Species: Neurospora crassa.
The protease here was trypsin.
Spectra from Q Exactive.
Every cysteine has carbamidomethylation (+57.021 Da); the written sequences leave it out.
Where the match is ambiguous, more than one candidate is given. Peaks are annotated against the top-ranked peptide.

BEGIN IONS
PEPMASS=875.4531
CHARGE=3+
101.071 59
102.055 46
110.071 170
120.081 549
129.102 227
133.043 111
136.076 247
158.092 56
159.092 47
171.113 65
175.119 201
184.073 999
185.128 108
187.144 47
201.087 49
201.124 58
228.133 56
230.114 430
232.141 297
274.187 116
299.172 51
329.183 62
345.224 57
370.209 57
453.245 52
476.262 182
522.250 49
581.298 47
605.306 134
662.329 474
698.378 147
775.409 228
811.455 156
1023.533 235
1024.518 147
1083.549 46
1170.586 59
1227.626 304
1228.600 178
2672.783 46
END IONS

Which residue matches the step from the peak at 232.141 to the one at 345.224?
The residue matching the gap of 113.083 is leucine or isoleucine (L/I), residue mass 113.084.

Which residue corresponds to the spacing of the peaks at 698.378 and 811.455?
The residue mass of leucine or isoleucine (L/I) is 113.084, which matches the gap of 113.077.

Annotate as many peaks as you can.
Imm-Q = 101.071, Imm-E = 102.055, Imm-F = 120.081, Imm-C(cam) = 133.043, y1-NH3 = 158.092, int VA = 171.113, y1 = 175.119, int LA = 185.128, int AE = 201.087, int QV = 228.133, b2 = 230.114, y2 = 232.141, int QVA = 299.172, b3 = 329.183, y3 = 345.224, int QVAA = 370.209, b5-H2O = 453.245, y4 = 476.262, b7-H2O = 581.298, y5 = 605.306, y6 = 662.329, b8 = 698.378, y7 = 775.409, b9 = 811.455, y9 = 1023.533, y10 = 1170.586, y11 = 1227.626

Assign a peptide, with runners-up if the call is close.
* TQVAAAGVLLAECLGFFTIGEMIGR: confident, 99%

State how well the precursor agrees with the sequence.
Calculated m/z: 875.4573; error: -4.9 ppm.

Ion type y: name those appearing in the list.
y1, y2, y3, y4, y5, y6, y7, y9, y10 and y11.